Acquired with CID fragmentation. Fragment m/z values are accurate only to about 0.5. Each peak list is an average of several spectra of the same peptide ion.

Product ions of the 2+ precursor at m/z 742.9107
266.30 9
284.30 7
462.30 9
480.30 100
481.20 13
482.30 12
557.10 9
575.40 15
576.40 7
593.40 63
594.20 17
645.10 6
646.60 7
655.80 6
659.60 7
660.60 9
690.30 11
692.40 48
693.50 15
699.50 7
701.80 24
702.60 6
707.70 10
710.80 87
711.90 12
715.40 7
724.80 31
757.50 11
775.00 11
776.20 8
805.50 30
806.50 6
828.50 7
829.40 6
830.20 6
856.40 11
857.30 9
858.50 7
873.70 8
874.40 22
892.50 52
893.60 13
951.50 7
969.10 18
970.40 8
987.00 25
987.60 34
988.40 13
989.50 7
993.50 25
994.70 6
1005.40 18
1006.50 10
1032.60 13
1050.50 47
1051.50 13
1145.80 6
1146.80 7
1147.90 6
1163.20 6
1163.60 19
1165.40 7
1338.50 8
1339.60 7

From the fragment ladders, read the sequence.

The neutral mass calculated from the precursor m/z 742.9107 and charge 2+ is 1483.807 Da.

y ions in order from the C-terminus, measured from water plus a proton (19.018):
y2 284.30: +265.28 = tentatively H + K/Q, order unknown
y4 480.30: +196.00 = tentatively P + V, order unknown
y5 593.40: +113.10 = L/I
y6 692.40: +99.00 = V
y7 805.50: +113.10 = L/I
y8 892.50: +87.00 = S
y9 993.50: +101.00 = T
y10 1050.50: +57.00 = G
y11 1163.60: +113.10 = L/I
Last y ion to MH+: 321.21 = residues left unassigned

b ions, from the N-terminus, starting at a proton (1.007):
b? 1005.40: +1004.39 = residues left unassigned
b? 1338.50: +333.10 = tentatively F + W, or M(+15.99) + W, order unknown
Interval from the last b ion to the full peptide (MH+ less H2O): 128.30 = K/Q

Given the precursor mass, the b ion at 1338.50 and the y ion at 284.30 break bonds that are 136.98 apart: H

So far the sequence reads [gap 321.21]LGTSLVL[gap 196.00]H(K/Q), with masses in place of the unread parts. Read L as L or I.

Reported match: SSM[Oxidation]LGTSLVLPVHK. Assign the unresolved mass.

SSM[Oxidation] accounts for the 321.21 gap (calc. 321.099).
PV accounts for the 196.00 gap (calc. 196.121).
The peptide's calculated mass is 1483.807 Da.

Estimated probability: 99%
Annotation: 284.30: y2, 462.30: y4-H2O, 480.30: y4, 481.20: y4 iso1, 575.40: y5-H2O or b6-H2O, 593.40: y5, 655.80: y12^2, 692.40: y6, 693.50: y6 iso1, 699.50: y13^2, 805.50: y7, 806.50: y7 iso1, 874.40: b9-H2O, 892.50: y8, 893.60: y8 iso1, 987.60: b10-H2O, 988.40: b10-H2O iso1, 993.50: y9, 1005.40: b10, 1006.50: b10 iso1, 1032.60: y10-H2O, 1050.50: y10, 1051.50: y10 iso1, 1145.80: y11-H2O, 1163.60: y11, 1338.50: b13, 1339.60: b13 iso1